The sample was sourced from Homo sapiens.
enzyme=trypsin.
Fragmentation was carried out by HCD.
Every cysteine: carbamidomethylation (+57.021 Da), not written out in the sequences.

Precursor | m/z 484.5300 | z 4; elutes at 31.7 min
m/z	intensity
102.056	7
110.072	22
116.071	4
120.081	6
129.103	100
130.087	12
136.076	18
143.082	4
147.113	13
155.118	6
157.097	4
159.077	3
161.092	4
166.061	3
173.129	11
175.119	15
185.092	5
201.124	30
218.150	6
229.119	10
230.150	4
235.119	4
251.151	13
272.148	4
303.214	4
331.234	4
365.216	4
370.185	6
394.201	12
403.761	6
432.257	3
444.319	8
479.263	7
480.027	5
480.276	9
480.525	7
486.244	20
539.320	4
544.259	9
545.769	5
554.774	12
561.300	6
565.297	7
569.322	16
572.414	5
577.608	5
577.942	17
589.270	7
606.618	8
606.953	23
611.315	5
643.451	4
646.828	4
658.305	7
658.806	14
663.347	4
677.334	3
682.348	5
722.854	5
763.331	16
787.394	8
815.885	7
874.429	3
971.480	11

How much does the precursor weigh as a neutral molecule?
Applying (m/z − 1.00728) × 4 yields 1934.091 Da.

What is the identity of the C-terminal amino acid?
Residue: lysine (K).

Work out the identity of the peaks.
y(1): 147.113
y(2): 218.150
y(3): 331.234
y(4): 444.319
y(5): 572.414
y(6): 643.451
y(7) 2+: 403.761
y(10) 2+: 539.320
y(15) 3+: 569.322
b(2): 230.150
b(6) 2+: 365.216
b(10) 2+: 565.297
b(11) 2+: 646.828
b(12) 2+: 682.348
y(1)-H2O: 129.103
y(1)-NH3: 130.087
y(2)-NH3: 201.124
prec-H2O 4+: 480.027
prec-NH3 4+: 480.276
imm(E): 102.056
imm(Y): 136.076
prec-NH3 4+ M+1: 480.525

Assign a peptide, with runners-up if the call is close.
1. TKKNKEEAAEYAKLLAK, 99%

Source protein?
Small ribosomal subunit protein eS6 (RPS6, P62753), residues 199 to 215.

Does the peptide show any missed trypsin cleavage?
Yes; the enzyme missed 4, after K2, K3, K5 and K13.